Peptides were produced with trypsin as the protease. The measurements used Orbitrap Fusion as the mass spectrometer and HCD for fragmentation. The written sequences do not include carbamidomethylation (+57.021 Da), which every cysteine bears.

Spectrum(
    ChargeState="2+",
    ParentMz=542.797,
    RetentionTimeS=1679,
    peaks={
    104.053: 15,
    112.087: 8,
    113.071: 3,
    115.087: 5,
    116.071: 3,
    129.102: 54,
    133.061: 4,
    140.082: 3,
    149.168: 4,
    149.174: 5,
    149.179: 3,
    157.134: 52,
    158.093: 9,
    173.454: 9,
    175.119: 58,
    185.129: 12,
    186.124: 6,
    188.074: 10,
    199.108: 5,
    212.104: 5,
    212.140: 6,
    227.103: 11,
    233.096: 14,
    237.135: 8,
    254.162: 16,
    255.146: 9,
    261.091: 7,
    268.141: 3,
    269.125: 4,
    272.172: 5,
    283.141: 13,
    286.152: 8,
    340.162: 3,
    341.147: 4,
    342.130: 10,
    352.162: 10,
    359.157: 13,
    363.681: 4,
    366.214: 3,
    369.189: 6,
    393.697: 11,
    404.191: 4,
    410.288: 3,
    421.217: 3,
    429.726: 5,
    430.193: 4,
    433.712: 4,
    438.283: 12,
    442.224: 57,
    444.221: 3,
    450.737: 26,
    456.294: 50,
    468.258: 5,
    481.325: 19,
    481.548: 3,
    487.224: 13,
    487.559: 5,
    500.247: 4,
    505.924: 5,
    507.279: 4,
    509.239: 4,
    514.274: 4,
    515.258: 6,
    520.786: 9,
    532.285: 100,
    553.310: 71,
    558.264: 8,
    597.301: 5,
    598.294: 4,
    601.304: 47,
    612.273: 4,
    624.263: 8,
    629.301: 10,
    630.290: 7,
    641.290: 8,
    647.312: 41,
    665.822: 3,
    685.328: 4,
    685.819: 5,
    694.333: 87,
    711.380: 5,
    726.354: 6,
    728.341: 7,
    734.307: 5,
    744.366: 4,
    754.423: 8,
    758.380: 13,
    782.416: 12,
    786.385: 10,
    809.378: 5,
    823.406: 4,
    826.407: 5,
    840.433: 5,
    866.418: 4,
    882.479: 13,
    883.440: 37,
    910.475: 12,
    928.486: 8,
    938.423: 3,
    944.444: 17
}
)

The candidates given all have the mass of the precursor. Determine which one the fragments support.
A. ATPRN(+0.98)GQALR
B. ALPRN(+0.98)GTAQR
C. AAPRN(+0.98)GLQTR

Candidate B, ALPRN(+0.98)GTAQR. A count of matched b and y ions gives 6 for A, 11 for B and 3 for C.

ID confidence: confident
Annotation: {"112.087": "imm. R-NH3", "157.134": "a(2)", "158.093": "y(1)-NH3", "175.119": "y(1)", "185.129": "b(2)", "254.162": "PR internal", "286.152": "y(2)-NH3", "369.189": "PRN(+0.98) internal", "393.697": "y(7)-NH3^2", "410.288": "a(4)", "438.283": "b(4)", "442.224": "y(8)-NH3^2", "450.737": "y(8)^2", "507.279": "y(9)^2", "514.274": "y(5)-H2O", "515.258": "y(5)-NH3", "532.285": "y(5)", "553.310": "b(5)", "598.294": "PRN(+0.98)GTA internal", "629.301": "y(6)-H2O", "630.290": "y(6)-NH3", "647.312": "y(6)", "711.380": "b(7)", "754.423": "a(8)", "782.416": "b(8)", "786.385": "y(7)-NH3", "882.479": "a(9)", "883.440": "y(8)-NH3", "910.475": "b(9)"}